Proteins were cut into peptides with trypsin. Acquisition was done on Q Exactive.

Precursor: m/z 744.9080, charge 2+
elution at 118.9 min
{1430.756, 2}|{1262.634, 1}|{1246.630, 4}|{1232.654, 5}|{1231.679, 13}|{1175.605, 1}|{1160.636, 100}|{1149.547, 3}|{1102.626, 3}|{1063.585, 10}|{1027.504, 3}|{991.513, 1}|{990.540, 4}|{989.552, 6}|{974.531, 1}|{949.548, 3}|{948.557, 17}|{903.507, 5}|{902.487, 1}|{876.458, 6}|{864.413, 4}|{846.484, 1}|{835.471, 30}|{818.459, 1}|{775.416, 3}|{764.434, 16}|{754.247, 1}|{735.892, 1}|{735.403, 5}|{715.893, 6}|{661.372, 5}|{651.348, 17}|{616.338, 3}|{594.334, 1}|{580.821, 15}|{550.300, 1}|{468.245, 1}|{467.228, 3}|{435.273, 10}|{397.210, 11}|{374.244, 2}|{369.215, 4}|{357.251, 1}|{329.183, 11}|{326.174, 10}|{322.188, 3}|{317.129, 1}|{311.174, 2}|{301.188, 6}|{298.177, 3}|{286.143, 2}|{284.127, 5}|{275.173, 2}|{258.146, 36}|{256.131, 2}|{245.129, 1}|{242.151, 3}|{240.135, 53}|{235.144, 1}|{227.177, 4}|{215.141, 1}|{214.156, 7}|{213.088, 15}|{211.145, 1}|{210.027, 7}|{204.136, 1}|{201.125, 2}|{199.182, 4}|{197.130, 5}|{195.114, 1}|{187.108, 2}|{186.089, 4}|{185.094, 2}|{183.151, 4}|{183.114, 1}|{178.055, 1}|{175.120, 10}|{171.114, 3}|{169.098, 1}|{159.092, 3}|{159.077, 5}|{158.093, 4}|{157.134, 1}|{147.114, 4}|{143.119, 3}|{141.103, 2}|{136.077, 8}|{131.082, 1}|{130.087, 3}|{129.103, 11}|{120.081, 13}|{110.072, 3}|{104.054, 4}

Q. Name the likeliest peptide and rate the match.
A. ASVAPDIAITDLFR (very strong)

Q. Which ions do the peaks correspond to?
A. {"120.081": "imm. F", "131.082": "a2", "141.103": "int. AP-CO", "143.119": "int. VA-CO", "158.093": "y1-NH3", "159.077": "b2", "169.098": "int. AP", "171.114": "int. VA", "175.120": "y1", "185.094": "int. PD-CO", "187.108": "int. SV", "197.130": "int. IT-H2O", "213.088": "int. PD", "215.141": "int. IT", "240.135": "b3-H2O", "258.146": "b3", "284.127": "int. APD", "301.188": "a4", "311.174": "b4-H2O", "322.188": "y2", "326.174": "int. PDI", "329.183": "b4", "397.210": "int. APDI", "435.273": "y3", "550.300": "y4", "580.821": "y10^2", "616.338": "y11^2", "651.348": "y5", "764.434": "y6", "835.471": "y7", "948.557": "y8", "1063.585": "y9", "1160.636": "y10", "1231.679": "y11"}

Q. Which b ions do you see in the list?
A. b2, b3 and b4.

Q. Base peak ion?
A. Peak at m/z 1160.636, assigned y10: the last 10 residues (PDIAITDLFR), charge 1+.

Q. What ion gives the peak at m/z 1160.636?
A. The ion y10 gives the peak at m/z 1160.636; it corresponds to the last 10 residues (PDIAITDLFR), charge 1+.

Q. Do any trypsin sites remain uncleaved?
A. Missed sites: 0.